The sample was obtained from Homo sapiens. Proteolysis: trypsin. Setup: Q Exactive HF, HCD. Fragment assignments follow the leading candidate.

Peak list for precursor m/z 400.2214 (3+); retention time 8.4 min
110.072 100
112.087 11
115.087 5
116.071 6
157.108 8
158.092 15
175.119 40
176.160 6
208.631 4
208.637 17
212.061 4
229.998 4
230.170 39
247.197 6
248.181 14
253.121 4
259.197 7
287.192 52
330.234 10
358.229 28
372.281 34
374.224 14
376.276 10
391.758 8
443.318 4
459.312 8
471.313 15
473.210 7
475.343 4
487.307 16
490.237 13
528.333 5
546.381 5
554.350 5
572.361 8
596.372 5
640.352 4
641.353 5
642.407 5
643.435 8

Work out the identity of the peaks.
110.072,immonium H
112.087,immonium R-NH3
157.108,y1-H2O+
158.092,y1-NH3+
175.119,y1+
230.170,intact tag
330.234,a1+
358.229,b1+
443.318,a2+
471.313,b2+
473.210,y4-NH3+
490.237,y4+
554.350,b3-H2O+
572.361,b3+

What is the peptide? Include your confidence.
1. (+229.16)-QLTHNSNR: 0.98

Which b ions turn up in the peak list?
b1, b2 and b3.

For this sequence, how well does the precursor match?
Taking 400.2212 as the calculated m/z, the error equals +0.5 ppm.